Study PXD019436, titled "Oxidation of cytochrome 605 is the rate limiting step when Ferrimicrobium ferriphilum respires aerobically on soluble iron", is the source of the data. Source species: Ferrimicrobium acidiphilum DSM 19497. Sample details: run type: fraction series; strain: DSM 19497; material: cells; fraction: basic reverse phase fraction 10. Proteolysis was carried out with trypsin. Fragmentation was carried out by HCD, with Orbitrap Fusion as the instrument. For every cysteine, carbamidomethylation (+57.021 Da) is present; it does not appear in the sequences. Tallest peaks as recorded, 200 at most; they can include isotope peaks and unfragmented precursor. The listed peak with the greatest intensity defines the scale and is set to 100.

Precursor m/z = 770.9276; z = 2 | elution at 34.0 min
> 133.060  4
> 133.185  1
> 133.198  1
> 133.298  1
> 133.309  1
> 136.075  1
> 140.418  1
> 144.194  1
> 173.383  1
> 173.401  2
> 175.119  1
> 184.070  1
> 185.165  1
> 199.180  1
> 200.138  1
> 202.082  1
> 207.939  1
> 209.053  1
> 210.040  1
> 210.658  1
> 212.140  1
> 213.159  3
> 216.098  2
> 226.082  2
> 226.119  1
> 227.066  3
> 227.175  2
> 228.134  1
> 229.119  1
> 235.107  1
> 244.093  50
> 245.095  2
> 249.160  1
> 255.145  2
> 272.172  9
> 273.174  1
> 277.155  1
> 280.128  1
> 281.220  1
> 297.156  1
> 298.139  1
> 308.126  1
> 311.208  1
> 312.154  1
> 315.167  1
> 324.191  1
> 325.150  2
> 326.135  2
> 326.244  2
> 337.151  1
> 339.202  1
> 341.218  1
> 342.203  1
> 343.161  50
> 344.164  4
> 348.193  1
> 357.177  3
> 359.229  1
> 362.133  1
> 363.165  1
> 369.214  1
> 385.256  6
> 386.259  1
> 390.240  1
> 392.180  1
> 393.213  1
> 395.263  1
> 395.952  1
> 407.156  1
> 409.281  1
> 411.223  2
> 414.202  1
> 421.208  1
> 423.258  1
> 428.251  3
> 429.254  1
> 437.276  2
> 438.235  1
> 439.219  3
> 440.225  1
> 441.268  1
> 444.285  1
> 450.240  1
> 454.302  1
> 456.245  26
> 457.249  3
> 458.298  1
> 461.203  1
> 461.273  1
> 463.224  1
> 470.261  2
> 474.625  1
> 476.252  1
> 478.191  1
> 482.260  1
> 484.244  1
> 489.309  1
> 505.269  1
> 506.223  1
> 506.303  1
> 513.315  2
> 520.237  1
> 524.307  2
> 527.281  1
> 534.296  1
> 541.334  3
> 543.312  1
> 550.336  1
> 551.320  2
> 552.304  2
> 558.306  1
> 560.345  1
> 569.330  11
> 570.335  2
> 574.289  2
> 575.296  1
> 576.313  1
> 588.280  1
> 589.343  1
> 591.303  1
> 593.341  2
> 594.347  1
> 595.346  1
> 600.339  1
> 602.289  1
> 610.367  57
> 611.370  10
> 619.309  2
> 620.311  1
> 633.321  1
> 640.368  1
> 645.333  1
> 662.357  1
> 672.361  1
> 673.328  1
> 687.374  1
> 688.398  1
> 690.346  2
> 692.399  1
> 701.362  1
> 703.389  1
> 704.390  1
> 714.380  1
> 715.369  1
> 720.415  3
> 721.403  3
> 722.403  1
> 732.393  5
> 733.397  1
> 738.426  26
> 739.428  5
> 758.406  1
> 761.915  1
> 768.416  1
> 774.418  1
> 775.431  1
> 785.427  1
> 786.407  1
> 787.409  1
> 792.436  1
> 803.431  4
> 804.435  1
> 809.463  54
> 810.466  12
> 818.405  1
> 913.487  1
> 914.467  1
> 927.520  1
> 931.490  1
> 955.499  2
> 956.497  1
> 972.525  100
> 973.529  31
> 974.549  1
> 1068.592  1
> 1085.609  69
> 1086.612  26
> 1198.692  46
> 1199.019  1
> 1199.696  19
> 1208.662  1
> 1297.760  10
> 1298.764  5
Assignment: DQVLLYAQPGALPR - almost certain, 99%
Chemical formula: C70H113N19O20; Theoretical neutral mass: 1539.8409 Da; Precursor mass error: -0.2 ppm; Share of listed intensity explained: 91%; Bond coverage: 11 of 13; Source protein: Thioredoxin (trxC, A0A0D8FYM1); Position in protein: 80-93; Measured neutral mass: 1539.841 Da
Annotated peaks:
  175.119 y1+
  272.172 y2+
  385.256 y3+
  513.315 y5+
  610.367 y6+
  738.426 y7+
  809.463 y8+
  972.525 y9+
  1085.609 y10+
  543.312 y10++
  1198.692 y11+
  1297.760 y12+
  244.093 b2+
  343.161 b3+
  456.245 b4+
  569.330 b5+
  732.393 b6+
  803.431 b7+
  931.490 b8+
  255.145 y2-NH3+
  593.341 y6-NH3+
  721.403 y7-NH3+
  792.436 y8-NH3+
  955.499 y9-NH3+
  1068.592 y10-NH3+
  226.082 b2-H2O+
  227.066 b2-NH3+
  325.150 b3-H2O+
  326.135 b3-NH3+
  438.235 b4-H2O+
  439.219 b4-NH3+
  551.320 b5-H2O+
  552.304 b5-NH3+
  714.380 b6-H2O+
  715.369 b6-NH3+
  785.427 b7-H2O+
  786.407 b7-NH3+
  914.467 b8-NH3+
  216.098 a2+
  315.167 a3+
  428.251 a4+
  541.334 a5+
  775.431 a7+
  761.915 precursor-H2O++
  185.165 int. VL-CO
  199.180 int. LL-CO
  200.138 int. QV-CO
  213.159 int. VL
  226.119 int. QP
  227.175 int. LL
  228.134 int. QV
  235.107 int. YA
  249.160 int. LY-CO
  277.155 int. LY
  297.156 int. AQP
  326.244 int. VLL
  339.202 int. PGAL
  341.218 int. QVL
  348.193 int. LYA
  363.165 int. YAQ
  390.240 int. LLY
  454.302 int. QVLL
  461.273 int. LLYA
  476.252 int. LYAQ
  489.309 int. VLLY
  136.075 immonium Y
  245.095 b2+ isotope
  273.174 y2+ isotope
  344.164 b3+ isotope
  386.259 y3+ isotope
  429.254 a4+ isotope
  440.225 b4-NH3+ isotope
  457.249 b4+ isotope
  570.335 b5+ isotope
  594.347 y6-NH3+ isotope
  611.370 y6+ isotope
  722.403 y7-NH3+ isotope
  733.397 b6+ isotope
  739.428 y7+ isotope
  787.409 b7-NH3+ isotope
  804.435 b7+ isotope
  810.466 y8+ isotope
  956.497 y9-NH3+ isotope
  973.529 y9+ isotope
  1086.612 y10+ isotope
  1199.696 y11+ isotope
  1298.764 y12+ isotope